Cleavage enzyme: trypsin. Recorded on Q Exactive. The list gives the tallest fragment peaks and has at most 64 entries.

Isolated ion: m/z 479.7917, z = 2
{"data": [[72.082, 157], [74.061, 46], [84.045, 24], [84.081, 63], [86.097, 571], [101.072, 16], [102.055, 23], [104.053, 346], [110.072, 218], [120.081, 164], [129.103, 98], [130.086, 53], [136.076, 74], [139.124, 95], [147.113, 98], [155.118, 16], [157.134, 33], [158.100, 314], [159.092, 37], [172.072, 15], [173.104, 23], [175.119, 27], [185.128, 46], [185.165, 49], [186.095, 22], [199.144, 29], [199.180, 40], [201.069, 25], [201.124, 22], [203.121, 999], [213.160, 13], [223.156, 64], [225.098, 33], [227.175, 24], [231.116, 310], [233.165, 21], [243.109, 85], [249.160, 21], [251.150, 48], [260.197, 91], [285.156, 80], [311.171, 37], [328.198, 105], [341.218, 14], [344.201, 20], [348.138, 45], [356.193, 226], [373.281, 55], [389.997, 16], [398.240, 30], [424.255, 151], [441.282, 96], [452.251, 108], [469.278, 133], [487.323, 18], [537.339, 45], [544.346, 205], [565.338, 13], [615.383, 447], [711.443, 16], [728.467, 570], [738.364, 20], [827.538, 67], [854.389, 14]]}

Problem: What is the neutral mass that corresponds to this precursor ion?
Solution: 957.569 Da, which is the difference m/z − 1.00728 multiplied by 2.

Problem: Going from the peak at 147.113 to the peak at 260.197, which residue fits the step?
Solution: Spacing 113.084 -> leucine or isoleucine (L/I), residue mass 113.084.

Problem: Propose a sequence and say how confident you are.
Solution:
* MVIAGNLLK	99%

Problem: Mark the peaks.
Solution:
ion	m/z
a2	203.121
imm. L/I	86.097
y7	728.467
y6	615.383
imm. M	104.053
b2	231.116
int(IAGN)	356.193
y5	544.346
imm. V	72.082
y1	147.113
y1-H2O	129.103
y2	260.197
int(AGN)	243.109
int(GNL)	285.156
y8	827.538
imm. K-NH3	84.081
y3	373.281
y1-NH3	130.086
int(VI-CO)	185.165
int(IA)	185.128
int(LL-CO)	199.180
int(IA-CO)	157.134
int(GNLL)	398.240
int(LL)	227.175
b3	344.201
y4	487.323
y7-NH3	711.443
int(GN)	172.072
int(NLL)	341.218
int(VI)	213.160

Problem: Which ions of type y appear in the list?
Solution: y1, y2, y3, y4, y5, y6, y7 and y8.